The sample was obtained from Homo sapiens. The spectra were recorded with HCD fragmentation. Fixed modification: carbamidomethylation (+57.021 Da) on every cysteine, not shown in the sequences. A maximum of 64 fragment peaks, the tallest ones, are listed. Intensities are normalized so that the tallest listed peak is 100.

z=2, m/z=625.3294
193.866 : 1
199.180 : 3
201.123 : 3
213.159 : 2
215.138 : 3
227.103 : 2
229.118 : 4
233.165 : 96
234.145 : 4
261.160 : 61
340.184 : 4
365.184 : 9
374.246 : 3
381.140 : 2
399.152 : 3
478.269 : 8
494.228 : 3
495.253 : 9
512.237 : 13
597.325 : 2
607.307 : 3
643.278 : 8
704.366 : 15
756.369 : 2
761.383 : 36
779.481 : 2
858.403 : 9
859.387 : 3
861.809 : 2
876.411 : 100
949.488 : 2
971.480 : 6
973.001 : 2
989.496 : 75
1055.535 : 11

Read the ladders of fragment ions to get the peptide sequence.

Neutral mass 1248.644 Da (precursor m/z 625.3294, 2+).

We read the y series from the C-terminus, starting from water plus a proton (19.018):
y2 234.145: +215.127 = a gap, perhaps K + S
y3 365.184: +131.039 = M
y4 478.269: +113.085 = L/I
y5 607.307: +129.038 = E
y6 704.366: +97.059 = P
y7 761.383: +57.017 = G
y8 876.411: +115.028 = a mass that would fit D
y9 989.496: +113.085 = L/I
Delta (MH+ - last y): 260.16 = a gap, perhaps F + L/I

b ladder from the N-terminus, baseline proton = 1.007:
b2 261.160: +260.153 = a gap, perhaps F + L/I
b3 374.246: +113.086 = L/I

Result: [260.153]L[115.028]GPELM[215.127], incomplete where a mass is shown. Mass does not tell L from I, so L stands for either.

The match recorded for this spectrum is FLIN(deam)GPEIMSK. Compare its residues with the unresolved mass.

260.153 Da is FL, whose residues add up to 260.152.
115.028 Da is N(deam), whose residues add up to 115.027.
215.127 Da is SK, whose residues add up to 215.127.
Calculated mass 1248.642 Da; observed 1248.644 Da.

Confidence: 0.99
What each peak is: 201.123 (int(IN(deam)-CO)), 227.103 (int(PE)), 229.118 (int(IN(deam))), 233.165 (a2), 234.145 (y2), 261.160 (b2), 340.184 (int(PEI)), 365.184 (y3), 374.246 (b3), 399.152 (int(N(deam)GPE)), 478.269 (y4), 495.253 (y9++), 607.307 (y5), 704.366 (y6), 761.383 (y7), 858.403 (y8-H2O), 859.387 (y8-NH3), 876.411 (y8), 971.480 (y9-H2O), 989.496 (y9)